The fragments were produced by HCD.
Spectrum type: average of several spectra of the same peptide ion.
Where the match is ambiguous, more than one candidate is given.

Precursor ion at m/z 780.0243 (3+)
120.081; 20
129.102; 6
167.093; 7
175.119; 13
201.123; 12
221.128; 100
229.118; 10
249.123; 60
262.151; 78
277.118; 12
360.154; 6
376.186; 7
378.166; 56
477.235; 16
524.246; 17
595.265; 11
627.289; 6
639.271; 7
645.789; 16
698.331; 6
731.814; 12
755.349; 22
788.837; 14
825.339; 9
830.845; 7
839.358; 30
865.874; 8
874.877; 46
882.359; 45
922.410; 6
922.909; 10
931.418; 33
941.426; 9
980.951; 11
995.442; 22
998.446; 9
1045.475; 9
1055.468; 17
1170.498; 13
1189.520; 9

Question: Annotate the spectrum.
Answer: 175.12 (y1+ +R), 262.15 (y2+ +S), 524.25 (y4+ +FD), 639.27 (y5+ +D), 825.34 (y7+ +GE), 882.36 (y8+ +G), 995.44 (y9+ +L), 1189.52 (y10+ +H[Carbamidomethyl]), 595.27 (y10++), 645.79 (y11++ +T), 731.81 (y13++ +GD), 788.84 (y14++ +N), 839.36 (y15++ +T), 874.88 (y16++ +A), 931.42 (y17++ +L), 980.95 (y18++ +V), 1045.48 (y19++ +E), 249.12 (b2+ +TF), 378.17 (b3+ +E), 477.24 (b4+ +V), 830.85 (y15-NH3++), 865.87 (y16-H2O++), 922.41 (y17-H2O++), 922.91 (y17-NH3++), 360.15 (b3-H2O+), 221.13 (a2+), 201.12 (internal-EV-CO), 229.12 (internal-EV), 277.12 (internal-FE), 376.19 (internal-FEV), 120.08 (Imm-F)

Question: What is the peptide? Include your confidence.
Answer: TFEVLATNGDTH[Carbamidomethyl]LGGEDFDSR
How sure: secure, 99%

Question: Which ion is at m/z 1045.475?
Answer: The peak at m/z 1045.475 belongs to y19++, i.e. the last 19 residues (EVLATNGDTHLGGEDFDSR), charge 2+.

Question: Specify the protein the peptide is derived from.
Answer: Chaperone protein DnaK (dnaK, P0A6Y8), residues 215 to 235.